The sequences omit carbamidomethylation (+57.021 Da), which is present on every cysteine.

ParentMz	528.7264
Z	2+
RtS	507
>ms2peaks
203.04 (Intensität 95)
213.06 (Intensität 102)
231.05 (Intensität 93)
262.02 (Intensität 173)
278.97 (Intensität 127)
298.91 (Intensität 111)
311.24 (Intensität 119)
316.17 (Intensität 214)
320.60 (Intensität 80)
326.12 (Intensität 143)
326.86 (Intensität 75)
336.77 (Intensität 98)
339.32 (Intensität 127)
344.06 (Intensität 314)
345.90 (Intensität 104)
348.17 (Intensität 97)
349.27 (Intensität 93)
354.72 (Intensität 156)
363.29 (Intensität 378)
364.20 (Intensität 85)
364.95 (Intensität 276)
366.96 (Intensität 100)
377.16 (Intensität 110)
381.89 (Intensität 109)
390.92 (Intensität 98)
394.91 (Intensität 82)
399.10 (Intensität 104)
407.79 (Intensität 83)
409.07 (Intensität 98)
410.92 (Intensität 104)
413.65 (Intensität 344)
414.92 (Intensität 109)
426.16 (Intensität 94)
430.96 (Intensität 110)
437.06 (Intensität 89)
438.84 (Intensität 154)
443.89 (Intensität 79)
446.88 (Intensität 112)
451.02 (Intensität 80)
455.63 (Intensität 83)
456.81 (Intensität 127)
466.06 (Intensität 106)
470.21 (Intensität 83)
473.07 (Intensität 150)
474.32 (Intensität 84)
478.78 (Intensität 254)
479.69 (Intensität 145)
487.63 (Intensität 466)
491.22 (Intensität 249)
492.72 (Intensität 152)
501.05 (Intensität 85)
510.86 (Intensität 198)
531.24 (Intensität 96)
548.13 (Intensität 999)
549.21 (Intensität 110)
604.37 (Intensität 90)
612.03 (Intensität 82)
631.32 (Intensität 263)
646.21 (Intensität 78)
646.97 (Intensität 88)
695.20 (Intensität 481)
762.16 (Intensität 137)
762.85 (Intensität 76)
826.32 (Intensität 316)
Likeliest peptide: ETMM[+15.9949]GQTSR
Chance of being right: 99%
Alternative assignments: -
PTMs: oxidation on M4
Matched intensity: 37%
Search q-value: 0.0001
Source protein: Exostosin-1 (EXT1, Q16394)
Position in protein: 680-688
Organism: Homo sapiens
Observed mass: 1055.438 Da
Order not fixed by the main ion series: E1-T2, S8-R9
Annotation:
  203.04 a2+
  213.06 b2-H2O+
  231.05 b2+
  262.02 y2+
  344.06 b3-H2O+
  363.29 y3+
  364.20 y3+ 13C
  413.65 y7++
  491.22 y4+
  548.13 y5+
  549.21 y5+ 13C
  695.20 y6+
  826.32 y7+

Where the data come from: Sampled organism(s): Homo sapiens. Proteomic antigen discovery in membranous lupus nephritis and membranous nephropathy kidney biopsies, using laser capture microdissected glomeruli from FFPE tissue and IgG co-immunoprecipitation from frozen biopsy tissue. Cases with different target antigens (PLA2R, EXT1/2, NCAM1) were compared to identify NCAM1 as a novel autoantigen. The proteins were cleaved with trypsin. Instrument = Orbitrap Fusion Lumos. Low-resolution MS/MS; allow 0.5 m/z on fragment masses.